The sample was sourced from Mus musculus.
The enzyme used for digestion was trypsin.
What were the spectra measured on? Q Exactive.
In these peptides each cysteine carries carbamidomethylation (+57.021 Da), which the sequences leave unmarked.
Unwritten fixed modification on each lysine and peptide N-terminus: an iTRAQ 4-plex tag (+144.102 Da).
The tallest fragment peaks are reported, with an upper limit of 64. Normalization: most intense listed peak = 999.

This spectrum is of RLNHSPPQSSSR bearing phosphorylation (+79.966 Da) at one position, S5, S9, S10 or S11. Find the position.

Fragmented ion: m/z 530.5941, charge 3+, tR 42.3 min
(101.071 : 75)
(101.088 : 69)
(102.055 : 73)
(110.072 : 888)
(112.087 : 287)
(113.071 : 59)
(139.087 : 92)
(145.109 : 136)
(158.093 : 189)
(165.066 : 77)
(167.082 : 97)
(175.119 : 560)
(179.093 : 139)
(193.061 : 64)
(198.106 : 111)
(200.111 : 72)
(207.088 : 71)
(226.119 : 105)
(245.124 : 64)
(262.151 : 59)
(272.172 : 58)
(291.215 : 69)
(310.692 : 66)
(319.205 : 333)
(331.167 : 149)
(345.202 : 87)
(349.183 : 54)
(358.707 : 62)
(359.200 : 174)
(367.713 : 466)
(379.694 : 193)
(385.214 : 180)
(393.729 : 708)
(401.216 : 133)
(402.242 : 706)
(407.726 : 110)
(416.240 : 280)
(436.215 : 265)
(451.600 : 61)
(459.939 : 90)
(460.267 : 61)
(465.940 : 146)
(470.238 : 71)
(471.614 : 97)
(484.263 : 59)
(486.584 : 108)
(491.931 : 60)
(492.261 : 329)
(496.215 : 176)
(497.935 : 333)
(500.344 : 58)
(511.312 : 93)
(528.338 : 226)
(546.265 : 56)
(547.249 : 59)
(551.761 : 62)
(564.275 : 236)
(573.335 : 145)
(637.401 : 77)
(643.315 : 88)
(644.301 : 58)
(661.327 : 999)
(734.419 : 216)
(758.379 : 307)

Site assignment: S5 (RLNHS[Phospho]PPQSSSR). S5, not S9, is consistent with y4 at 436.215, y6 at 661.327 and y7 at 758.379. y4 at 436.215, y6 at 661.327 and y7 at 758.379 can be matched with the modification on S5, but not with it on S10. For y4 at 436.215, y6 at 661.327 and y7 at 758.379, S5 gives a match and placement on S11 gives none.

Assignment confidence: 0.99
Fragment assignments:
y6	661.327
imm H	110.072
y1	175.119
b5-H3PO4++	367.713
prec-H3PO4+++	497.935
y7	758.379
imm R-NH3	112.087
b6-H3PO4++	416.240
y4	436.215
y5	564.275
b3	528.338
b5-H3PO4	734.419
y7++	379.694
y1-NH3	158.093
y6++	331.167
cleaved tag	145.109
int(PQ)	226.119
b3-NH3	511.312
y6-H2O	643.315
imm Q	101.071
y2-NH3	245.124
y5-NH3	547.249
y2	262.151
a3	500.344
y6-NH3	644.301
y5-H2O	546.265
y3	349.183